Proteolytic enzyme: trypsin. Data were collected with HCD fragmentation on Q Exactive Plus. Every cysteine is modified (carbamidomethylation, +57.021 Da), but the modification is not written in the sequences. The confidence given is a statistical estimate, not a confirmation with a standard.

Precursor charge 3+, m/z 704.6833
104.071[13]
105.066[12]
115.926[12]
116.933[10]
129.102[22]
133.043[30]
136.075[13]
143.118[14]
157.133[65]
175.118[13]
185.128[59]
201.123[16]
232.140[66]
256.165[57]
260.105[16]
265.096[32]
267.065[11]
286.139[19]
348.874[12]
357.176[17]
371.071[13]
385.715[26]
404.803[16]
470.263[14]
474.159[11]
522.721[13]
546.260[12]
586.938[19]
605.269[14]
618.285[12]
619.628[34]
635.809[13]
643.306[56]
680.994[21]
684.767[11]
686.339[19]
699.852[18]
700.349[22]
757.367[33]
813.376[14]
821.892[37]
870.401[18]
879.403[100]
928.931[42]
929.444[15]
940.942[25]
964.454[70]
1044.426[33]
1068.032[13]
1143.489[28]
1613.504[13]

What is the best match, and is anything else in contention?
ALAVDEDKQQEDVARPDGR (prob. 99%)

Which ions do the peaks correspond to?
[(879.40, "y(15) 2+"), (964.45, "y(17) 2+"), (232.14, "y(2)"), (157.13, "a(2)"), (185.13, "b(2)"), (256.17, "b(3)"), (643.31, "y(17) 3+"), (928.93, "y(16) 2+"), (821.89, "y(14) 2+"), (619.63, "y(16) 3+"), (757.37, "y(13) 2+"), (385.72, "y(7) 2+"), (940.94, "b(17) 2+"), (700.35, "y(12) 2+ 13C"), (286.14, "int. AVD"), (699.85, "y(12) 2+"), (870.40, "y(15)-H2O 2+"), (470.26, "b(5)"), (813.38, "y(14)-NH3 2+"), (175.12, "y(1)"), (635.81, "y(11) 2+")]